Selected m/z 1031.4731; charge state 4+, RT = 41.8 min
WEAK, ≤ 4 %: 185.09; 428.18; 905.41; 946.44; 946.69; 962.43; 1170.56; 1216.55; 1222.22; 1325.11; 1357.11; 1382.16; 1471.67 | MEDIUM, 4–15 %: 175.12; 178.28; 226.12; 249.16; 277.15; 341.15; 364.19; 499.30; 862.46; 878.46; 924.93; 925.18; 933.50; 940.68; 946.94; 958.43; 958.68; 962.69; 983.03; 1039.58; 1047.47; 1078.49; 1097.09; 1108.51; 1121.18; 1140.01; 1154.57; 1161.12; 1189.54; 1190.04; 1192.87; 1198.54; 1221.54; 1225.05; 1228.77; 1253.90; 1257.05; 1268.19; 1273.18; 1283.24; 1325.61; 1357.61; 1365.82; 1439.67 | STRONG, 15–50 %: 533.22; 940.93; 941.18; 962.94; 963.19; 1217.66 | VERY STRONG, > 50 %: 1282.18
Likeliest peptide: LYSPSSQQYQDISIAYGEHLM[Oxidation]QEHM[Oxidation]YEPAGLMFAR - moderate, 75% or LYSPSSQQYQDISIAYGEHLMQEHM[Oxidation]YEPAGLM[Oxidation]FAR - very weak, 10% or something unlisted - very weak, 15%
Matched peaks for the first candidate:
m/z 175.12: y1
m/z 249.16: a2
m/z 277.15: b2
m/z 364.19: b3
m/z 862.46: y8
m/z 940.68: y32++++
m/z 940.93: y32++++ 13C
m/z 941.18: y32++++ 13C2
m/z 962.43: y33++++
m/z 962.69: y33++++ 13C
m/z 962.94: y33++++ 13C2
m/z 963.19: y33++++ 13C3
m/z 1140.01: y19++
m/z 1154.57: y10
m/z 1189.54: y20-CH4SO++
m/z 1190.04: y20-CH4SO++ 13C
m/z 1221.54: y20++
m/z 1225.05: y21-CH4SO++
m/z 1253.90: y32+++
m/z 1257.05: y21++
m/z 1325.11: y23-CH4SO++
m/z 1325.61: y23-CH4SO++ 13C
m/z 1357.11: y23++
m/z 1357.61: y23++ 13C

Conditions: Enzymatic digestion was performed using trypsin. Note that the instrument was Orbitrap Fusion Lumos.